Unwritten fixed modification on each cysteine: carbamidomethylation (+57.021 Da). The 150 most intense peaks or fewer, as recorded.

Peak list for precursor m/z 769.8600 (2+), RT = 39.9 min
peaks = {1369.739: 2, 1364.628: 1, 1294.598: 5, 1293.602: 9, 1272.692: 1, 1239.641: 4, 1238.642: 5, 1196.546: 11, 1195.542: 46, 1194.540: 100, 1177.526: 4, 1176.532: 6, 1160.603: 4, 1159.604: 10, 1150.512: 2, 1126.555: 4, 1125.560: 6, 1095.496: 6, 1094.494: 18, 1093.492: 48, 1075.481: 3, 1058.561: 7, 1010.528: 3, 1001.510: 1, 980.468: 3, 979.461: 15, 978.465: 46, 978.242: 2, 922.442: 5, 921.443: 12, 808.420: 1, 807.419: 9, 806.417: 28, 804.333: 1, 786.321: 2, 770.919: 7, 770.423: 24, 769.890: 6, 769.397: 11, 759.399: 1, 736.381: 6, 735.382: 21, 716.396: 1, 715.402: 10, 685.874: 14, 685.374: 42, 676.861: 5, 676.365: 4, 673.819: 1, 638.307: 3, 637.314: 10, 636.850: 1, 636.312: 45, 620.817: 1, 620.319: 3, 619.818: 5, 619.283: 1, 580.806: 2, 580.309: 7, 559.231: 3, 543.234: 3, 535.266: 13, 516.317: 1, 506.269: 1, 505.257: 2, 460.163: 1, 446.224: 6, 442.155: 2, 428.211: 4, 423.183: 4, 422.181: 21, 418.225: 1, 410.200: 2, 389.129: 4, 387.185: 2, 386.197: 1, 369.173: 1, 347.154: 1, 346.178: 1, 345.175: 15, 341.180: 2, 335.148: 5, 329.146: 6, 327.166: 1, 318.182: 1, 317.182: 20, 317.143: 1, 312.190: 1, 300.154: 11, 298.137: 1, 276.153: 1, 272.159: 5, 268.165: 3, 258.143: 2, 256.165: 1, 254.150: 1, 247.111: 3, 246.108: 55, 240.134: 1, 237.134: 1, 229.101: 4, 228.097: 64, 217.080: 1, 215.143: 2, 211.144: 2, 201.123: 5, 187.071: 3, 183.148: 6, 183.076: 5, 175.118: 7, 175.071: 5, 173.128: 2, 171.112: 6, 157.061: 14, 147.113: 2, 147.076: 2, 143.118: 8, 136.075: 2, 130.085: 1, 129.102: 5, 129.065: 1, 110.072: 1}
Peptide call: SSAVTDGDAVTLSCR
Reliability: very high
Modified residues: only the fixed ones | Monoisotopic mass: 1537.7042 Da | Intensity explained: 74% | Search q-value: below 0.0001 | Precursor neutral mass: 1537.705 Da
Marked peaks: 175.118 = y1 +R, 335.148 = y2 +C, 422.181 = y3 +S, 535.266 = y4 +L, 636.312 = y5 +T, 735.382 = y6 +V, 806.417 = y7 +A, 921.443 = y8 +D, 978.465 = y9 +G, 1093.492 = y10 +D, 1194.540 = y11 +T, 1293.602 = y12 +V, 175.071 = b2 +SS, 246.108 = b3 +A, 345.175 = b4 +V, 446.224 = b5 +T, 804.333 = b9, 619.283 = y5-NH3, 1075.481 = y10-H2O, 1176.532 = y11-H2O, 638.307 = y12-H2O^2+, 673.819 = y13-H2O^2+, 157.061 = b2-H2O, 228.097 = b3-H2O, 327.166 = b4-H2O, 428.211 = b5-H2O, 543.234 = b6-H2O, 786.321 = b9-H2O, 147.076 = a2, 317.182 = a4, 418.225 = a5, 143.118 = int. AV-CO, 171.112 = int. AV, 173.128 = int. VT-CO, 187.071 = int. DA, 201.123 = int. VT, 217.080 = int. TD, 240.134 = int. SAV-H2O, 254.150 = int. AVT-H2O, 258.143 = int. SAV, 272.159 = int. AVT, 387.185 = int. AVTD, 389.129 = int. TDGD, 229.101 = b3-H2O 13C, 247.111 = b3 13C, 318.182 = a4 13C, 346.178 = b4 13C, 423.183 = y3 13C, 637.314 = y5 13C, 736.381 = y6 13C, 807.419 = y7 13C, 808.420 = y7 13C2, 922.442 = y8 13C, 979.461 = y9 13C, 980.468 = y9 13C2, 1094.494 = y10 13C, 1095.496 = y10 13C2, 1177.526 = y11-H2O 13C, 1195.542 = y11 13C, 1196.546 = y11 13C2, 1294.598 = y12 13C

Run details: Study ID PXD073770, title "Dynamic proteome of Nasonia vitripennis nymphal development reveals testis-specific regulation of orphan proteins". The sample material stems from Nasonia vitripennis. The digestion used trypsin. What were the spectra measured on? Q Exactive HF.